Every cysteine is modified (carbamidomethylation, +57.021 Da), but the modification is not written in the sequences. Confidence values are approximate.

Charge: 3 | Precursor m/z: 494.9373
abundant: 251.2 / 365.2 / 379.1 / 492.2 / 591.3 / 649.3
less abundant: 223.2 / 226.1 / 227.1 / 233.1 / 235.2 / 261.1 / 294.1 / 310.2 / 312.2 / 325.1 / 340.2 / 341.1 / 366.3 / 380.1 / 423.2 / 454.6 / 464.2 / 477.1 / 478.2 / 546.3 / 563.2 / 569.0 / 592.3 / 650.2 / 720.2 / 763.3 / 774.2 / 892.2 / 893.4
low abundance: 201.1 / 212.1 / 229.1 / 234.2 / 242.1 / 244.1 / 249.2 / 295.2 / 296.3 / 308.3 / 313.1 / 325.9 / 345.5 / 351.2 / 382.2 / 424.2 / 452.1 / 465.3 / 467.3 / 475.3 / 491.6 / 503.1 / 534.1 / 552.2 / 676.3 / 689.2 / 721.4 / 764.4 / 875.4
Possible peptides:
#1 HIGAIVENPELYK (confidence 0.99)
PTMs: none
Elemental formula: C68H107N17O20
Bonds covered: 10 of 12
Protein's organism: Bacillus subtilis
Neutral mass: 1481.790 Da
Residues whose order the peaks leave open: H1-I2, Y12-K13
What each peak is: [(310.2, "y2"), (423.2, "y3"), (212.1, "y3^2"), (552.2, "y4"), (649.3, "y5"), (325.1, "y5^2"), (763.3, "y6"), (382.2, "y6^2"), (892.2, "y7"), (251.2, "b2"), (308.3, "b3"), (379.1, "b4"), (492.2, "b5"), (591.3, "b6"), (720.2, "b7"), (233.1, "b2-H2O"), (223.2, "a2"), (380.1, "b4 13C"), (424.2, "y3 13C"), (592.3, "b6 13C"), (650.2, "y5 13C"), (764.4, "y6 13C"), (893.4, "y7 13C")]

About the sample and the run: Taxonomy: Bacillus subtilis subsp. subtilis NCIB 3610 = ATCC 6051 = DSM 10. Recorded for this sample: strain: NCIB 3610; material: pellicle biofilm cells; time: 28 h. Proteolysis: trypsin. Precursor fragmentation: HCD. Fragments were measured at unit resolution, so match them within 0.5 m/z.